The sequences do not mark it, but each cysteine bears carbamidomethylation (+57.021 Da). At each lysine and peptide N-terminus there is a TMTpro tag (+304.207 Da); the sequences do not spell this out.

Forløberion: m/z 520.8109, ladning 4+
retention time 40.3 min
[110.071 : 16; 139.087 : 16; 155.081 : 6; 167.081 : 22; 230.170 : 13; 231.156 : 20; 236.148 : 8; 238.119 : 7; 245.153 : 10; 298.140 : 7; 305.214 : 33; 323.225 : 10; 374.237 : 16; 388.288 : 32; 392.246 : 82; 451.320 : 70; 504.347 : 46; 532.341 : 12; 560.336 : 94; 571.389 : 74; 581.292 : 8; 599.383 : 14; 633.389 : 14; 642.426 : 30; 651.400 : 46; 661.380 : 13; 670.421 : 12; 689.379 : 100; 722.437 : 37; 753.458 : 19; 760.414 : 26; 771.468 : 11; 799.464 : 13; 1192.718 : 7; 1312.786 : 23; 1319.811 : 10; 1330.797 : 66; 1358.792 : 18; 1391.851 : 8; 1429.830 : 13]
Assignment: SPAEAKS(-18.01)PAEAK (confidence 0.85)
PTMs: dehydration on S7
Elemental formula: C74[13C]21H157N17[15N]6O27
Calculated monoisotopic mass: 2079.2146 Da
Precursor error: -0.0 ppm
Bonds covered: 8 of 11
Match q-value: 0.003
From protein: Neurofilament heavy polypeptide (Nefh, P16884)
Protein's organism: Rattus norvegicus
Assignments:
689.379,b4
560.336,b3
392.246,b1
451.320,y1
1330.797,a8
651.400,y3
504.347,y2-H2O
722.437,y4
305.214,cleaved tag
760.414,b5
167.081,internal S(-18.01)P
1358.792,b8
139.087,internal S(-18.01)P-CO
599.383,internal KS(-18.01)P
633.389,y3-H2O
661.380,a4
1429.830,b9
532.341,a3
670.421,internal AKS(-18.01)P
1391.851,y8
298.140,internal PAE
238.119,internal S(-18.01)PA
1192.718,b6

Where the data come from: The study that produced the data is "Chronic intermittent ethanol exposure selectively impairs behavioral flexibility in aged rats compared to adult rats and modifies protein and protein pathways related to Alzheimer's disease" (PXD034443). Origin (species): Rattus norvegicus. Recorded for this sample: material: hippocampus; time: young adult (8 weeks old at start); tmt mix: ethanol gavage and water gavage rats; fraction: 21. The protease here was trypsin. Data were collected on Q Exactive HF.